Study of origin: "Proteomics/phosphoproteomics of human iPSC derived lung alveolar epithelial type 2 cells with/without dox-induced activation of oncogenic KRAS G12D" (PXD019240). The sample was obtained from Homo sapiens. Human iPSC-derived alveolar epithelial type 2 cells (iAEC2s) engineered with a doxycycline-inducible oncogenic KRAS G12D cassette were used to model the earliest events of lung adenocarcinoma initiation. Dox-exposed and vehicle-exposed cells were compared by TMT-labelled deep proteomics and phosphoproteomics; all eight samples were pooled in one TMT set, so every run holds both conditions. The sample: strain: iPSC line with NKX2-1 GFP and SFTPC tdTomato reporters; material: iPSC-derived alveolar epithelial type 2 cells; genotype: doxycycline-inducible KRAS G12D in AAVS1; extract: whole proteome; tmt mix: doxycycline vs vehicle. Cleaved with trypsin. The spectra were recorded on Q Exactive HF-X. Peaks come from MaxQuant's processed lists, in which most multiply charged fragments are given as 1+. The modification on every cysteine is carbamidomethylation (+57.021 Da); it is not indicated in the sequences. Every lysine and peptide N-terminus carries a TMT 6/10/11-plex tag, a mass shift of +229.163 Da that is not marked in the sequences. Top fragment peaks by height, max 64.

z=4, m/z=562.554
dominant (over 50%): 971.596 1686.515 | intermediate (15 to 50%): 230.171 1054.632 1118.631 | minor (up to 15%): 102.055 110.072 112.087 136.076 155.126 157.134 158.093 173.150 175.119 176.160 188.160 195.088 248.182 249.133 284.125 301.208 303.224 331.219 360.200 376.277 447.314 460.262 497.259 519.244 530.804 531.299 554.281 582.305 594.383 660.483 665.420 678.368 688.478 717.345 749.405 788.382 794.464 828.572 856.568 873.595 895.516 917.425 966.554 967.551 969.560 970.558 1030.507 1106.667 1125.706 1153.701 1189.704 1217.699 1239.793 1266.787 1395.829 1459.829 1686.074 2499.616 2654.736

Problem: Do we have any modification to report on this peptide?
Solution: Yes (oxidation on M6).

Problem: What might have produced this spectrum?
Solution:
* TKPADM(ox)VIEAYGHGQR (99%)

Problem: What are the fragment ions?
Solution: immonium E = 102.055, immonium H = 110.072, immonium R-NH3 = 112.087, immonium Y = 136.076, y1-NH3+ = 158.093, y1+ = 175.119, internal GH = 195.088, tag ion = 230.171, y4++ = 249.133, internal PAD = 284.125, a1+ = 303.224, b1+ = 331.219, y3+ = 360.200, y4+ = 497.259, y5+ = 554.281, a2+ = 660.483, b2+ = 688.478, y6+ = 717.345, y7+ = 788.382, a4+ = 828.572, b4+ = 856.568, y8+ = 917.425, b5+ = 971.596, y9+ = 1030.507, b6-CH4SO+ = 1054.632, b6+ = 1118.631, b7-CH4SO+ = 1153.701, a7+ = 1189.704, b7+ = 1217.699, b8-CH4SO+ = 1266.787, b9-CH4SO+ = 1395.829, b9+ = 1459.829

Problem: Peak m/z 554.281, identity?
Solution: Assignment for m/z 554.281: y5+, i.e. the last 5 residues (GHGQR), charge 1+.

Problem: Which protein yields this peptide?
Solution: Pyridoxal phosphate homeostasis protein (PLPBP, O94903), residues 48 to 63.

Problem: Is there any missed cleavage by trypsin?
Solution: There are none.